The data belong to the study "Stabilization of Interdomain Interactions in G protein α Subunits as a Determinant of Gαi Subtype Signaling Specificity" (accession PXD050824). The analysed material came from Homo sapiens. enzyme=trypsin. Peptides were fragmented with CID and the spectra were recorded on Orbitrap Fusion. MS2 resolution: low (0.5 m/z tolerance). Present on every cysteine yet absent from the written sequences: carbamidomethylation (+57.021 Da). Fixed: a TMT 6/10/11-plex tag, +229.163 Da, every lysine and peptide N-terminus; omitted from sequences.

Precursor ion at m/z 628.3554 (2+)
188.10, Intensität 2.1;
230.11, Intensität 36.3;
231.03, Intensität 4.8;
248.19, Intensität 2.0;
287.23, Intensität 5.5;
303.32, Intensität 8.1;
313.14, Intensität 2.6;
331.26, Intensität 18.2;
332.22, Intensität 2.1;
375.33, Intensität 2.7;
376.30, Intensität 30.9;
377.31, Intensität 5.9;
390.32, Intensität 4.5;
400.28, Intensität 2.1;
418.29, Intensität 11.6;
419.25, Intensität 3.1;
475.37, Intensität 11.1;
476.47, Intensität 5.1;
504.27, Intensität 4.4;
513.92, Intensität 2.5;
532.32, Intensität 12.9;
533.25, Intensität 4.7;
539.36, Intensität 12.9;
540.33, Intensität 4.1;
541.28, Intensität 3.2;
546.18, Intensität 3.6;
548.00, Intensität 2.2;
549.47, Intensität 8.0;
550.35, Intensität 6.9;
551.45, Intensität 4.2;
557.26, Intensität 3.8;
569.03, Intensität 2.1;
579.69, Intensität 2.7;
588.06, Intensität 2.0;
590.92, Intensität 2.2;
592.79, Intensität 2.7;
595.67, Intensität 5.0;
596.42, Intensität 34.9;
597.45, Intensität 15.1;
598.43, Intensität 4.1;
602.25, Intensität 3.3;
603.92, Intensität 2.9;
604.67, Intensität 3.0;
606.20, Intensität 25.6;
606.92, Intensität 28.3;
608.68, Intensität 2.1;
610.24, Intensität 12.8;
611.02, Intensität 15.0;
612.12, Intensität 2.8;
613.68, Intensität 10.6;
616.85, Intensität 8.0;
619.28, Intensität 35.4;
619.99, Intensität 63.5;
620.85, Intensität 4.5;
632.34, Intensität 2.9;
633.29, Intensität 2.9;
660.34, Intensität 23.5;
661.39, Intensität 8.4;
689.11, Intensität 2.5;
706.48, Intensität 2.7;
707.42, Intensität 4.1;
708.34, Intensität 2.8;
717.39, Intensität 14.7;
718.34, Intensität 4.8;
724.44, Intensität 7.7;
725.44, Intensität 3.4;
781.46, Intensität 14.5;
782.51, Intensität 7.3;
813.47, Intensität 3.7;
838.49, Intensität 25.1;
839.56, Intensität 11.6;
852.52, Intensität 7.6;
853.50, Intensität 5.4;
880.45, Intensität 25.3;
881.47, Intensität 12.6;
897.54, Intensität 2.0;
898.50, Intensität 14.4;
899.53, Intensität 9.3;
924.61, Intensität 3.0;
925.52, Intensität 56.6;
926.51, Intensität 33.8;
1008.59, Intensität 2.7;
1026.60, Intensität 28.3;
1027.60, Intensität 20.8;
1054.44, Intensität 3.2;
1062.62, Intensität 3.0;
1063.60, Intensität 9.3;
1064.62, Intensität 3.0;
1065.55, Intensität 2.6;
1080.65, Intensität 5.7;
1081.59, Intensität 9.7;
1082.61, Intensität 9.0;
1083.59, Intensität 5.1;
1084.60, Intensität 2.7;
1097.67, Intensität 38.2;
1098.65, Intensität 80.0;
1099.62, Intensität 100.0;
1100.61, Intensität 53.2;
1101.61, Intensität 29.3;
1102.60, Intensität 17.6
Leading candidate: TSGGQGYK, probability 0.99
Modifications: only the fixed ones | Molecular formula: C49[13C]8H92N12[15N]2O17 | Calculated mass: 1254.6974 Da | Precursor mass error: -0.9 ppm | Explained intensity: 38% | Backbone bonds with an ion: 7 of 7 | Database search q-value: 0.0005 | Source protein: Frizzled-6 (FZD6, O60353) | Residues: 167-174 | Order taken from the database: none
Annotated peaks: 376.30 is y(1)+ +K, 539.36 is y(2)+ +Y, 596.42 is y(3)+ +G, 724.44 is y(4)+ +Q, 781.46 is y(5)+ +G, 838.49 is y(6)+ +G, 925.52 is y(7)+ +S, 331.26 is b(1)+ +T, 418.29 is b(2)+ +S, 475.37 is b(3)+ +G, 532.32 is b(4)+ +G, 660.34 is b(5)+ +Q, 717.39 is b(6)+ +G, 880.45 is b(7)+ +Y, 707.42 is y(4)-NH3+, 400.28 is b(2)-H2O+, 303.32 is a(1)+, 390.32 is a(2)+, 504.27 is a(4)+, 632.34 is a(5)+, 619.28 is prec-H2O++, 377.31 is y(1)+ iso1, 419.25 is b(2)+ iso1, 533.25 is b(4)+ iso1, 540.33 is y(2)+ iso1, 597.45 is y(3)+ iso1, 661.39 is b(5)+ iso1, 718.34 is b(6)+ iso1, 725.44 is y(4)+ iso1, 782.51 is y(5)+ iso1, 839.56 is y(6)+ iso1, 881.47 is b(7)+ iso1, 926.51 is y(7)+ iso1